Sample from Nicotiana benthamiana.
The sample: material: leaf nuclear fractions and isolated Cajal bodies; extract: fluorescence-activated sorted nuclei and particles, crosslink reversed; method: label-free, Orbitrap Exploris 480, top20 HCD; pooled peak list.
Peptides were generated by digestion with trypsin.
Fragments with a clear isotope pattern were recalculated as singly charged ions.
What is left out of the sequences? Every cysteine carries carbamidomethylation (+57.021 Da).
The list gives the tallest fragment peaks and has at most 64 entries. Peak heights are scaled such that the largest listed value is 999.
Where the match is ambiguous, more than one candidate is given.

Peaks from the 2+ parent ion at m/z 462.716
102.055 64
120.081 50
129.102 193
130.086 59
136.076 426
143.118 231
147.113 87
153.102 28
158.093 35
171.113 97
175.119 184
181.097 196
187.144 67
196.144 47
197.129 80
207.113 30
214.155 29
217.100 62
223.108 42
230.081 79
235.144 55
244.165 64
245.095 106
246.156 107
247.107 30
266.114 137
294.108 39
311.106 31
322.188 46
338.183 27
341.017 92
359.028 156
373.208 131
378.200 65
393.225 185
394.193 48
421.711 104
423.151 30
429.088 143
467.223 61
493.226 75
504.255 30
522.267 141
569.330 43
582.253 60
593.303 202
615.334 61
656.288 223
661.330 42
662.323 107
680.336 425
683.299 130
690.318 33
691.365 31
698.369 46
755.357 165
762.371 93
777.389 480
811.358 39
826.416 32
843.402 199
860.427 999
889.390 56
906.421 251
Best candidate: M(+15.99)PSAEFAR - 99%
Mods: oxidation on M1
Molecular formula: C39H61N11O13S
Explained intensity: 31%
Bonds covered: 7 of 7
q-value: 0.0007
Precursor neutral mass: 923.417 Da
Peak identities: 777.389 (y7), 680.336 (y6), 593.303 (y5), 181.097 (b2-CH4SO), 393.225 (y3), 175.119 (y1), 522.267 (y4), 662.323 (y6-H2O), 246.156 (y2), 245.095 (b2), 102.055 (immonium E), 217.100 (a2), 120.081 (immonium F), 158.093 (y1-NH3), 504.255 (y4-H2O)